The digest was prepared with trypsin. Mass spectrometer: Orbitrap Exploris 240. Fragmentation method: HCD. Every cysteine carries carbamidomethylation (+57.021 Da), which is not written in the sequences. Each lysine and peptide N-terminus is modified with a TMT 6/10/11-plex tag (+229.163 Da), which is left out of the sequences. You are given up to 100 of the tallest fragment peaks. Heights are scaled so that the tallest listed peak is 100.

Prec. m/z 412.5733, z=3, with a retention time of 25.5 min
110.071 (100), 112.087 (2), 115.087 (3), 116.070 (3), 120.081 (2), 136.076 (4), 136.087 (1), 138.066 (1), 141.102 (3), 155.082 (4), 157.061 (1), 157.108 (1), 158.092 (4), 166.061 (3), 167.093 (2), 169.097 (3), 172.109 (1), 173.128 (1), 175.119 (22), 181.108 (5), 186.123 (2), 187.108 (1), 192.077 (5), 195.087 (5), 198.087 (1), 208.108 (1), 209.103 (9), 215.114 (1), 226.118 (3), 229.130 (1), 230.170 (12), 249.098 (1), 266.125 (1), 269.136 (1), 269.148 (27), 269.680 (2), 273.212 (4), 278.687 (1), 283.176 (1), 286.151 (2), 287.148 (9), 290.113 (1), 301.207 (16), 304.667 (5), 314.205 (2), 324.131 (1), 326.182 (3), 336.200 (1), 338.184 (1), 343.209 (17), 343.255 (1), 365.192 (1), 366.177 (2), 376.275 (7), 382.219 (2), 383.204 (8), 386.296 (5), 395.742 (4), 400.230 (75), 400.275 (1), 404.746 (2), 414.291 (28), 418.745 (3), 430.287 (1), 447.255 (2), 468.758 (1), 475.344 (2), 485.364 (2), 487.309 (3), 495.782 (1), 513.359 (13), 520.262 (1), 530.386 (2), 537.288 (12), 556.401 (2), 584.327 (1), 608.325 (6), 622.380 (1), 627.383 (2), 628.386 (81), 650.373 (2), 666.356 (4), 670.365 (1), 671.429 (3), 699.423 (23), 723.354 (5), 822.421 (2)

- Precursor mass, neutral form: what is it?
  Multiplying (m/z − 1.00728) by 3 gives a neutral mass of 1234.698 Da.

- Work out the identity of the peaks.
  175.119 is y1 | 343.209 is y3 | 172.109 is y3++ | 400.230 is y4 | 537.288 is y5 | 269.148 is y5++ | 608.325 is y6 | 304.667 is y6++ | 723.354 is y7 | 822.421 is y8 | 301.207 is b1 | 414.291 is b2 | 513.359 is b3 | 628.386 is b4 | 699.423 is b5 | 418.745 is b6++ | 447.255 is b7++ | 495.782 is b8++ | 157.108 is y1-H2O | 158.092 is y1-NH3 | 229.130 is y2-NH3 | 326.182 is y3-NH3 | 382.219 is y4-H2O | 383.204 is y4-NH3 | 520.262 is y5-NH3 | 273.212 is a1 | 386.296 is a2 | 485.364 is a3 | 671.429 is a5 | 141.102 is int PA-CO | 155.082 is int GP | 167.093 is int HG-CO | 169.097 is int PA | 181.108 is int AH-CO | 195.087 is int HG | 209.103 is int AH | 226.118 is int GPA | 266.125 is int AHG | 324.131 is int DAH | 110.071 is Imm-H | 112.087 is Imm-R-NH3 | 230.170 is intact tag

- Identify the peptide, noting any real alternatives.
  ALVDAHGPAR
Match probability: 99%

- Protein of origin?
  Hydroxyproline dehydrogenase (Prodh2, Q8VCZ9), residues 144 to 153.

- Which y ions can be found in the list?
  y1, y3, y4, y5, y6, y7 and y8.